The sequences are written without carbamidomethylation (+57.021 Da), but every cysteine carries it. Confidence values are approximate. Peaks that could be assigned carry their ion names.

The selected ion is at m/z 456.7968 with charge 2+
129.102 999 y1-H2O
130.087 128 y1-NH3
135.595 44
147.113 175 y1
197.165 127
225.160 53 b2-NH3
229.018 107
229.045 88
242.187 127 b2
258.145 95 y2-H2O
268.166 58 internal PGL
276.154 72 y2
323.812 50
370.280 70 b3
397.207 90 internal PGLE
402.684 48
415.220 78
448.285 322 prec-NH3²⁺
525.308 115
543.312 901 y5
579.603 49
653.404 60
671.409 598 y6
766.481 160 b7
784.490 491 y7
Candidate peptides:
- KLKPGLEK - 99%
Modifications: none
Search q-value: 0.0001
Protein match: 2',3'-cyclic-nucleotide 3'-phosphodiesterase (CNP, P09543)
Protein positions: 176-183
Taxon: Homo sapiens

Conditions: Sample origin: Homo sapiens. Conditions of this sample: material: frontal cortex; clinical group: Alzheimer's disease. Enzymatic digestion was performed using trypsin. MS2 spectra: HCD, acquired on Orbitrap Eclipse.